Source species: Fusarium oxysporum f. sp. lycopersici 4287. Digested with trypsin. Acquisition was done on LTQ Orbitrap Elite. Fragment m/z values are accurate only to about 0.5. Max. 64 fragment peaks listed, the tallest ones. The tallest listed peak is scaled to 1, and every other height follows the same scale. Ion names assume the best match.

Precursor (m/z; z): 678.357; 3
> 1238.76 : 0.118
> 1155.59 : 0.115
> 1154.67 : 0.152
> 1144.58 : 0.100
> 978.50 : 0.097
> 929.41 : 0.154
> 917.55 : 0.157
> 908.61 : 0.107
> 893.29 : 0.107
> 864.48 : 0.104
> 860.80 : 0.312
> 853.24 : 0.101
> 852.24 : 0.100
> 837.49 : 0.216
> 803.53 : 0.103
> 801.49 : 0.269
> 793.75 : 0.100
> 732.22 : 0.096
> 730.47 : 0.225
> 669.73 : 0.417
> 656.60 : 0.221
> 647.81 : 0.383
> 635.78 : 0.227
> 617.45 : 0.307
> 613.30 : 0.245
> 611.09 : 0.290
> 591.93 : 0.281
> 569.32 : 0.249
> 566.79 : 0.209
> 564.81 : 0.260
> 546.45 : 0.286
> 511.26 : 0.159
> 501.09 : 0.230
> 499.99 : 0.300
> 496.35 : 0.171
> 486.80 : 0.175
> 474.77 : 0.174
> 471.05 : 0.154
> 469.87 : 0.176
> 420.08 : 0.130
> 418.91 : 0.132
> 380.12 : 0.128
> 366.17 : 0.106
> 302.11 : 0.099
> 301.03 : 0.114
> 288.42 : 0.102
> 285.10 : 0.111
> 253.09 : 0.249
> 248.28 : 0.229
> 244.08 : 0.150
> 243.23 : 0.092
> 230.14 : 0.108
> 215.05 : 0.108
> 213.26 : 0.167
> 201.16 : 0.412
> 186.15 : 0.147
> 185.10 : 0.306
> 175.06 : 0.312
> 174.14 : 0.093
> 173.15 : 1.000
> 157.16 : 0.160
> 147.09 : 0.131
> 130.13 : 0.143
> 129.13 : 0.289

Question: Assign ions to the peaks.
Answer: 147.09 [y1] | 248.28 [y2] | 613.30 [y5] | 496.35 [y8^2] | 1154.67 [y9] | 803.53 [y13^2] | 860.80 [y14^2] | 201.16 [b2] | 129.13 [y1-18] | 230.14 [y2-18] | 837.49 [y7-17] | 173.15 [a2] | 1155.59 [y9 iso1]

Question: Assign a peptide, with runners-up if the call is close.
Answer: SLLNNSHLYHQILHDTK, probability 0.99

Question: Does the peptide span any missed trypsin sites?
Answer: None.

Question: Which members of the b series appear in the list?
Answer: b2.

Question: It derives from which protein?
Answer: Dihydrolipoyl dehydrogenase (FOXG_08155, A0A0J9V4A5), residues 92 to 108.